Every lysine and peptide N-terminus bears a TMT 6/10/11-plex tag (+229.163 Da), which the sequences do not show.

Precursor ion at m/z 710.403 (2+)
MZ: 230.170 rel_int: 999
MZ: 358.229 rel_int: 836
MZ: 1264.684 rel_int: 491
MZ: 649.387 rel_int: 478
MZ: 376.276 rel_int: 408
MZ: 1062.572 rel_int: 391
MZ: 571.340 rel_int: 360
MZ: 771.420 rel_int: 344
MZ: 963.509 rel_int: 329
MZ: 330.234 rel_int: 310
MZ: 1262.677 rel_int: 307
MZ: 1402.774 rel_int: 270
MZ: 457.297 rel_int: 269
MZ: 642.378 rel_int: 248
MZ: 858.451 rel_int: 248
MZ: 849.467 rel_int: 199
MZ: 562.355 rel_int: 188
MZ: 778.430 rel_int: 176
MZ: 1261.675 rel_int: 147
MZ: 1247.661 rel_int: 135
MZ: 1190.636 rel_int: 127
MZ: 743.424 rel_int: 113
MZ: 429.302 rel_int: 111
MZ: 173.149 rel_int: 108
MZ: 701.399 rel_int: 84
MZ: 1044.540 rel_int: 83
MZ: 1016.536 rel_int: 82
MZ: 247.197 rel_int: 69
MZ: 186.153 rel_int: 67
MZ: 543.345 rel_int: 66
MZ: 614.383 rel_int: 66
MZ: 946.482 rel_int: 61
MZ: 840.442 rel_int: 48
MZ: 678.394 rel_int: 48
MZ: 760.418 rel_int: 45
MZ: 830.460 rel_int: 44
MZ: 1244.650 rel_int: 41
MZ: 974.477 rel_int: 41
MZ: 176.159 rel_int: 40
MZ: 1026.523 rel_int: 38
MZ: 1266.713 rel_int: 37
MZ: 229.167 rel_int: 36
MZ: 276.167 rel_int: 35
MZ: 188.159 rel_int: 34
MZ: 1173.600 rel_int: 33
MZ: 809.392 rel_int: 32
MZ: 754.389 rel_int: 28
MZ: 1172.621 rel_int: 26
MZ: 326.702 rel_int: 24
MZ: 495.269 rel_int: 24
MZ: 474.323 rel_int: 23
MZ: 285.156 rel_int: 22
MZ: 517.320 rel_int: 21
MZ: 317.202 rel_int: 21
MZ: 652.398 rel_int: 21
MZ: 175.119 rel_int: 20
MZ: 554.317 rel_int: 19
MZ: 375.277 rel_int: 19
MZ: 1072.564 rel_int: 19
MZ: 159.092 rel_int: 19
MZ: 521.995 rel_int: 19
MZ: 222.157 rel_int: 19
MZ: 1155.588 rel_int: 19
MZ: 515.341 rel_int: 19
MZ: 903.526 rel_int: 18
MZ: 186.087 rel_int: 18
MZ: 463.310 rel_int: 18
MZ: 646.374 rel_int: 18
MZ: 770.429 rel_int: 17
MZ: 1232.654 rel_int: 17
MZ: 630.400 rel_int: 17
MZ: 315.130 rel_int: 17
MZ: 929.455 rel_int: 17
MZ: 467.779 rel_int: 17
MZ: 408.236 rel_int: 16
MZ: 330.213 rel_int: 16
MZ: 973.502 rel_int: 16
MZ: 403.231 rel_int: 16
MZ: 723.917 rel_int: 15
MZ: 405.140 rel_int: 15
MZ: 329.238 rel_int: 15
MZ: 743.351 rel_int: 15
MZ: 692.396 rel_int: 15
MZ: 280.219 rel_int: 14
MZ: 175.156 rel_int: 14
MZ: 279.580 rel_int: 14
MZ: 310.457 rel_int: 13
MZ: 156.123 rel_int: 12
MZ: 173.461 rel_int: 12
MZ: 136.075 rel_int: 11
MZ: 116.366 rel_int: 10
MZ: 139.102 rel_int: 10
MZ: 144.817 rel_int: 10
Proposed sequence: QVNAESWK (0.99)
PTMs: only the fixed ones
Matched intensity: 71%
Ion assignments: 159.092 is imm(W), 186.087 is internal-NA, 230.170 is cleaved tag, 285.156 is internal-VNA, 315.130 is internal-NAE, 330.234 is a1, 358.229 is b1, 376.276 is y1, 429.302 is a2, 457.297 is b2, 543.345 is a3, 554.317 is b3-NH3, 562.355 is y2, 571.340 is b3, 614.383 is a4, 642.378 is b4, 649.387 is y3, 701.399 is prec-H2O++, 743.424 is a5, 754.389 is b5-NH3, 760.418 is y4-H2O, 771.420 is b5, 778.430 is y4, 830.460 is a6, 840.442 is b6-H2O, 849.467 is y5, 858.451 is b6, 946.482 is y6-NH3, 963.509 is y6, 1016.536 is a7, 1026.523 is b7-H2O, 1044.540 is b7, 1062.572 is y7

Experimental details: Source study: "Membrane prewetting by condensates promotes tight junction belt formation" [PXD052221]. The origin of the sample is Canis lupus familiaris. Experimental condition: strain: MDCK-II. Enzyme used for proteolysis: trypsin. These spectra were measured on Orbitrap Fusion Lumos.